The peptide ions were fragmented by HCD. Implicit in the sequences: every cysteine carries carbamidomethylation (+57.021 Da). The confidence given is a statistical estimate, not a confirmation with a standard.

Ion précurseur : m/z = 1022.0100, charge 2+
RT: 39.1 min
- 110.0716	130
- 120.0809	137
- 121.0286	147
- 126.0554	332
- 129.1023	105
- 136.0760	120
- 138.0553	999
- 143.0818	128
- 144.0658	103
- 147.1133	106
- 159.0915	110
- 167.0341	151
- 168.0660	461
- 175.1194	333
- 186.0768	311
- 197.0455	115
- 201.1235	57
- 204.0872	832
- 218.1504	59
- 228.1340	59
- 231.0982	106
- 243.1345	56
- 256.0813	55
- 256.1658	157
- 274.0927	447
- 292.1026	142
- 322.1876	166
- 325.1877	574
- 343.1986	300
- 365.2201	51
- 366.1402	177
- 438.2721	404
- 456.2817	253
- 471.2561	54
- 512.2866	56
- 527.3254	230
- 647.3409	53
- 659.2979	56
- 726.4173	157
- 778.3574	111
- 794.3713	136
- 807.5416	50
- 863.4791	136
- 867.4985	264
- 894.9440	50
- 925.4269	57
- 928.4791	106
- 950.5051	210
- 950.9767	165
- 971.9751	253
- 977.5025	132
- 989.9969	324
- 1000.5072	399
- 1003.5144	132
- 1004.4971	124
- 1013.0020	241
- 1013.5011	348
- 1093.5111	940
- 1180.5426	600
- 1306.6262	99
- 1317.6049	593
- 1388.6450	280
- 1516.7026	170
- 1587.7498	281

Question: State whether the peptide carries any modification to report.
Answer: Yes, specifically carbamylation on the N-terminus.

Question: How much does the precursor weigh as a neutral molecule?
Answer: It is 2042.005 Da, since (m/z − 1.00728) × 2 gives that value.

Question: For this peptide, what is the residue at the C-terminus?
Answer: Arginine, symbol R.

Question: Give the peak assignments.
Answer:
ion	m/z
y1+ +R	175.1194
y6+	778.3574
y7+ +F	925.4269
y9+ +PA	1093.5111
y10+ +S	1180.5426
y11+ +H	1317.6049
y11++	659.2979
y12+ +A	1388.6450
y13+ +Q	1516.7026
y14+ +A	1587.7498
y14++	794.3713
y17++ +LSI	950.9767
b1+ +[Carbamyl]-V	143.0818
b2+ +L	256.1658
b3+ +S	343.1986
b4+ +I	456.2817
b5+ +A	527.3254
b7+ +QA	726.4173
b8+ +H	863.4791
b9+ +S	950.5051
b3-H2O+	325.1877
b4-H2O+	438.2721
precursor-H2O++	1013.0020
precursor-NH3++	1013.5011
int. LS	201.1235
int. QV	228.1340
H immonium	110.0716
F immonium	120.0809

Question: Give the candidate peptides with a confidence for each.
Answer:
#1 [Carbamyl]-VLSIAQAHSPAFSCEQVR, 0.99

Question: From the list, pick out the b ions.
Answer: b1, b2, b3, b4, b5, b7, b8 and b9.